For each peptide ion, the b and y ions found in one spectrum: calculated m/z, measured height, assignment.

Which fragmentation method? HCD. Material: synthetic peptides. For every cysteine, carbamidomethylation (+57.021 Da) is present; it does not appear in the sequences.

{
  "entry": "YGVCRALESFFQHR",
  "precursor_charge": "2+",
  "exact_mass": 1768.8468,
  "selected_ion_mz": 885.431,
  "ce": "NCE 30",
  "ms2": [[1595.74, 32, "b13"], [1458.68, 18, "b12"], [1183.56, 8, "b10"], [1134.57, 24, "y9"], [1063.53, 15, "y8"], [950.45, 30, "y7"], [949.46, 24, "b8"], [821.41, 53, "y6"], [798.37, 14, "b13^2"], [734.37, 9, "y5"], [636.29, 12, "b5"], [587.30, 10, "y4"], [312.18, 9, "y2"], [175.12, 100, "y1"]]
}

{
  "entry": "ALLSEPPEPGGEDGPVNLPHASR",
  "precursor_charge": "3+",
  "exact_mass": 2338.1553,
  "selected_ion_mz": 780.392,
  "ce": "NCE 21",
  "ms2": [[1502.73, 1, "y15"], [1349.62, 1, "b14"], [1078.02, 5, "y21^2"], [1047.57, 1, "y10"], [1021.48, 13, "y20^2"], [977.97, 4, "y19^2"], [913.45, 100, "y18^2"], [864.92, 6, "y17^2"], [837.44, 1, "b8"], [794.43, 1, "y7"], [751.87, 6, "y15^2"], [703.34, 1, "y14^2"], [611.34, 1, "b6"], [567.30, 2, "y5"], [524.29, 1, "y10^2"], [514.29, 11, "b5"], [495.78, 1, "y9^2"], [397.72, 1, "y7^2"], [385.24, 2, "b4"], [298.21, 5, "b3"], [284.15, 1, "y5^2"], [185.13, 5, "b2"]]
}

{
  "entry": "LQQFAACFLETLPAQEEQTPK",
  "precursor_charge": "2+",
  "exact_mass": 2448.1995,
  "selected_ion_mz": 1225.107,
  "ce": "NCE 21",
  "ms2": [[1861.90, 2, "y16"], [1790.86, 3, "y15"], [1630.83, 8, "y14"], [1483.76, 11, "y13"], [1422.71, 18, "b12"], [1370.68, 18, "y12"], [1309.62, 12, "b11"], [1241.64, 22, "y11"], [1208.58, 14, "b10"], [1140.59, 19, "y10"], [1104.54, 8, "y19^2"], [1079.53, 12, "b9"], [1027.51, 100, "y9"], [966.45, 9, "b8"], [930.45, 3, "y8"], [859.42, 5, "y7"], [819.38, 8, "b7"], [731.36, 5, "y6"], [659.35, 9, "b6"], [602.31, 5, "y5"], [588.31, 8, "b5"], [517.28, 4, "b4"], [473.27, 2, "y4"], [370.21, 7, "b3"], [345.21, 7, "y3"], [244.17, 13, "y2"], [242.15, 3, "b2"]]
}

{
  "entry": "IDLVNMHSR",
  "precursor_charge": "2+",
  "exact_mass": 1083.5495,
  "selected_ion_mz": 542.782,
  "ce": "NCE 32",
  "ms2": [[971.47, 40, "y8"], [856.45, 42, "y7"], [743.36, 53, "y6"], [644.29, 100, "y5"], [530.25, 25, "y4"], [486.24, 11, "y8^2"], [428.73, 19, "y7^2"], [399.21, 21, "y3"], [372.18, 18, "y6^2"], [342.20, 36, "b3"], [322.65, 12, "y5^2"], [262.15, 7, "y2"], [229.12, 43, "b2"], [175.12, 39, "y1"]]
}

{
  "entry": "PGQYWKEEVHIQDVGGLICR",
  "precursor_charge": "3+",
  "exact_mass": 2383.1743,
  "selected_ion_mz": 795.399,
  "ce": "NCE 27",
  "ms2": [[1130.60, 37, "y10"], [1117.53, 26, "b9"], [1051.53, 27, "y17^2"], [1017.51, 83, "y9"], [970.00, 41, "y16^2"], [889.46, 67, "y8"], [876.96, 34, "y15^2"], [855.42, 30, "b14^2"], [812.91, 39, "y14^2"], [805.88, 72, "b13^2"], [774.43, 63, "y7"], [684.34, 62, "b11^2"], [683.87, 33, "y12^2"], [675.36, 35, "y6"], [634.33, 45, "y11^2"], [627.80, 100, "b10^2"], [446.20, 24, "b4"], [283.14, 45, "b3"], [175.12, 33, "y1"]]
}

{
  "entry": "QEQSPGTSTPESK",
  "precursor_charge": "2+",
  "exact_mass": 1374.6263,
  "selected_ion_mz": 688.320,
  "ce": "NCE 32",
  "ms2": [[1118.53, 10, "y11"], [990.47, 31, "y10"], [903.44, 100, "y9"], [806.39, 17, "y8"], [749.37, 7, "y7"], [648.32, 11, "y6"], [561.29, 11, "y5"], [495.74, 6, "y10^2"], [473.20, 8, "b4"], [460.24, 56, "y4"], [452.22, 23, "y9^2"], [386.17, 12, "b3"], [258.11, 21, "b2"], [234.14, 20, "y2"], [147.11, 9, "y1"]]
}

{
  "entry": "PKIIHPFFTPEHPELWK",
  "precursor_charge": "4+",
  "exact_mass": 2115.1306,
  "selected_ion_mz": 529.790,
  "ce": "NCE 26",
  "ms2": [[1035.53, 7, "y8"], [892.48, 4, "b15^2"], [764.39, 25, "y12^2"], [722.89, 12, "b12^2"], [715.86, 10, "y11^2"], [673.70, 35, "y16^3"], [672.37, 41, "y5"], [654.36, 19, "b11^2"], [642.32, 22, "y10^2"], [631.00, 63, "y15^3"], [595.32, 12, "b15^3"], [593.31, 5, "y14^3"], [589.38, 42, "b5"], [568.79, 8, "y9^2"], [555.61, 11, "y13^3"], [541.31, 4, "b9^2"], [518.27, 18, "y8^2"], [509.93, 100, "y12^3"], [482.26, 18, "b12^3"], [417.26, 11, "b7^2"], [405.22, 7, "y6^2"], [336.69, 23, "y5^2"], [295.19, 11, "b5^2"], [226.15, 17, "b2"], [197.13, 5, "b5^3"], [147.11, 27, "y1"]]
}

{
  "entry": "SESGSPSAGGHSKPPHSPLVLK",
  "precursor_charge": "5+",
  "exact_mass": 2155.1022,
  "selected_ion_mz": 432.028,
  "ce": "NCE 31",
  "ms2": [[1202.73, 2, "y11"], [987.60, 28, "y9"], [890.55, 15, "y8"], [806.45, 6, "y16^2"], [793.49, 14, "y7"], [762.94, 3, "y15^2"], [727.42, 13, "y14^2"], [670.40, 7, "y12^2"], [656.43, 40, "y6"], [601.87, 11, "y11^2"], [569.40, 48, "y5"], [558.35, 5, "y10^2"], [545.22, 3, "b6"], [537.97, 39, "y16^3"], [508.96, 41, "y15^3"], [494.30, 66, "y9^2"], [485.28, 51, "y14^3"], [472.35, 8, "y4"], [466.27, 6, "y13^3"], [448.17, 29, "b5"], [447.27, 16, "y12^3"], [445.78, 10, "y8^2"], [397.25, 23, "y7^2"], [361.14, 10, "b4"], [359.27, 17, "y3"], [328.72, 5, "y6^2"], [304.11, 15, "b3"], [285.20, 23, "y5^2"], [260.20, 55, "y2"], [217.08, 97, "b2"], [147.11, 100, "y1"]]
}

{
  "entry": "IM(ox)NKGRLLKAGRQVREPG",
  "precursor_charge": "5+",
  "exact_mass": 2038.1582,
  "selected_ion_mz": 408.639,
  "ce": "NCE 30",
  "ms2": [[662.40, 4, "y12^2"], [605.85, 7, "y11^2"], [593.69, 30, "y16^3"], [557.30, 5, "y5"], [555.67, 41, "y15^3"], [549.31, 32, "y10^2"], [512.97, 77, "y14^3"], [485.26, 100, "y9^2"], [471.78, 5, "b8^2"], [449.75, 30, "y8^2"], [415.24, 11, "b7^2"], [358.70, 4, "b6^2"], [281.16, 3, "y7^3"], [261.13, 3, "b2"], [173.09, 25, "y2"]]
}

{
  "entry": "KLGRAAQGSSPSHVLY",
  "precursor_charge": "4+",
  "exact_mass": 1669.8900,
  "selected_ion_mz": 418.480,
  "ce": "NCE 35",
  "ms2": [[1140.61, 1, "b12"], [956.53, 3, "b10"], [869.50, 1, "b9"], [802.41, 1, "y7"], [782.46, 2, "b8"], [725.44, 2, "b7"], [715.38, 7, "y6"], [715.36, 7, "y14^2"], [639.34, 13, "b13^2"], [618.32, 3, "y5"], [570.81, 54, "b12^2"], [531.29, 3, "y4"], [527.29, 8, "b11^2"], [478.77, 17, "b10^2"], [477.24, 1, "y14^3"], [459.58, 3, "b14^3"], [435.25, 14, "b9^2"], [426.56, 25, "b13^3"], [394.23, 2, "y3"], [391.74, 15, "b8^2"], [363.22, 8, "b7^2"], [358.19, 7, "y6^2"], [299.20, 11, "b6^2"], [295.17, 5, "y2"], [263.68, 1, "b5^2"], [261.49, 1, "b8^3"], [242.49, 1, "b7^3"], [242.19, 2, "b2"], [182.08, 100, "y1"]]
}